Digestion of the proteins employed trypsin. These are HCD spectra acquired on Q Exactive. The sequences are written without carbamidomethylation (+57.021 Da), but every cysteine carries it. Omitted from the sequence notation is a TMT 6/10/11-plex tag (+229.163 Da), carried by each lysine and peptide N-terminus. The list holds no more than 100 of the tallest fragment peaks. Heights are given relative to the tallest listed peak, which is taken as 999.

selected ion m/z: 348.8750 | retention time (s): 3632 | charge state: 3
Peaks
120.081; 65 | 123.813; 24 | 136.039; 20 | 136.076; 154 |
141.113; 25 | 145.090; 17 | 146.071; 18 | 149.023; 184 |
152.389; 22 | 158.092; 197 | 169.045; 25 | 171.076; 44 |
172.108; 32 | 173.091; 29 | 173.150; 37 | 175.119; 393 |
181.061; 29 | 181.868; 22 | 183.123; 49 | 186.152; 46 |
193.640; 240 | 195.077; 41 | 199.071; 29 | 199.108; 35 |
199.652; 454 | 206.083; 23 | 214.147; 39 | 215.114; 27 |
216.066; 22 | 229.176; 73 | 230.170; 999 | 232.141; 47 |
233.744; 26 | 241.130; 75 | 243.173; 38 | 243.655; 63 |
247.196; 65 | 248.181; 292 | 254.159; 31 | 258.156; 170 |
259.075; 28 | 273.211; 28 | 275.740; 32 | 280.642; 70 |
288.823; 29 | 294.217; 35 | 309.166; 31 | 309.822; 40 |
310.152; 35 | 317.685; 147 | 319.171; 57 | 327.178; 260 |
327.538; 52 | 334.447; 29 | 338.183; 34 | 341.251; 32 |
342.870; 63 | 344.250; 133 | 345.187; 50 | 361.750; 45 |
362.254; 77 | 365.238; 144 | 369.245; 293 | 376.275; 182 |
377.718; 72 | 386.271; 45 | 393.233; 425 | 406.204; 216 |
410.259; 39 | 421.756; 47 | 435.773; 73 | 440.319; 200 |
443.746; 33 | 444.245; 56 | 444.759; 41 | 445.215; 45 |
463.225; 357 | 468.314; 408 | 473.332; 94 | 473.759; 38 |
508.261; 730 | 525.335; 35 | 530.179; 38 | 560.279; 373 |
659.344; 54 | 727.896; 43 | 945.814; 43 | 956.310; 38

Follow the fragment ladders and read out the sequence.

Neutral mass 1043.603 Da (precursor m/z 348.8750, 3+).

Reading from the C-terminal end, the y series starts at water plus a proton (19.018):
y1 175.119: +156.101 = R
y2 232.141: +57.022 = G
y3 319.171: +87.030 = S
y4 406.204: +87.033 = S
y5 463.225: +57.021 = G
y6 560.279: +97.054 = P
y7 659.344: +99.065 = V
From: last y ion; to: whole peptide (MH+); difference: 385.27 = R with the terminal +229.16

We match the spectrum to RVPGSSGR, calculated mass 1043.604 Da.

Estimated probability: 99%
Labelled peaks: 175.119 = y1 +R, 232.141 = y2 +G, 319.171 = y3 +S, 406.204 = y4 +S, 463.225 = y5 +G, 560.279 = y6 +P, 280.642 = y6^2, 659.344 = y7 +V, 386.271 = b1 +R, 193.640 = b1^2, 243.173 = b2^2 +V, 158.092 = y1-NH3, 215.114 = y2-NH3, 445.215 = y5-H2O, 468.314 = b2-NH3, 342.870 = parent-H2O^3, 230.170 = intact tag